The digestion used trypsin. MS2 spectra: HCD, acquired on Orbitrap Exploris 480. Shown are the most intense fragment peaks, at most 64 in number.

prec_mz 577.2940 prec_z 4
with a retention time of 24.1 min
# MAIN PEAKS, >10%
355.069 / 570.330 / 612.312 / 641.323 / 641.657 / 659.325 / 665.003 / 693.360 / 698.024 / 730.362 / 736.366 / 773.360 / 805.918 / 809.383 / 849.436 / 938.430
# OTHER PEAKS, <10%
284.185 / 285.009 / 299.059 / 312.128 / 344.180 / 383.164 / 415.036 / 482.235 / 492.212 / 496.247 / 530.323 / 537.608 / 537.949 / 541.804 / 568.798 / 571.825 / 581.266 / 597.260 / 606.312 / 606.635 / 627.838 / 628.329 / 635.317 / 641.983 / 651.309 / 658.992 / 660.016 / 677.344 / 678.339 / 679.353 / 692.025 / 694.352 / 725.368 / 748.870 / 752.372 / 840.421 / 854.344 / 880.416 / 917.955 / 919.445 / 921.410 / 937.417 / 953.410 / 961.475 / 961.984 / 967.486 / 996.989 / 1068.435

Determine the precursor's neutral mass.
Using (m/z − 1.00728) × 4, the mass is 2305.147 Da.

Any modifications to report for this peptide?
No, none.

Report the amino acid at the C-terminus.
It is arginine (R).

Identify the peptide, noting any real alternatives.
VDVASHSPQMDPLRQDLLER (near certain)

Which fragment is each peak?
y(9)++ = 570.33 | y(13)++ = 805.92 | y(19)+++ = 736.37 | y(18)+++ = 698.02 | y(14)++ = 849.44 | y(17)+++ = 665.00 | y(16)+++ M+1 = 641.66 | y(15)+++ = 612.31 | y(11)++ = 693.36 | y(16)+++ = 641.32 | y(15)++ = 917.96 | y(16)++ M+1 = 961.98 | y(4) = 530.32 | y(16)++ = 961.48 | int(ASHS) = 383.16 | y(17)++ = 996.99 | y(10)++ = 627.84 | y(12)-NH3++ = 748.87 | b(16)-NH3++ = 880.42 | int(SHS) = 312.13 | y(14)-H2O++ = 840.42 | y(13)+++ = 537.61 | y(5)-NH3 = 628.33

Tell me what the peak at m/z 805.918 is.
m/z: 805.918 | Ion: y(13)++ | Description: the last 13 residues (PQMDPLRQDLLER), charge 2+

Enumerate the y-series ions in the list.
y4, y9, y10, y11, y13, y14, y15, y16, y17, y18 and y19.

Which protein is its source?
SDR family NAD(P)-dependent oxidoreductase (HNV28_06905, A0A7Y4IFC6), residues 755 to 774 (shared; other genes: 2).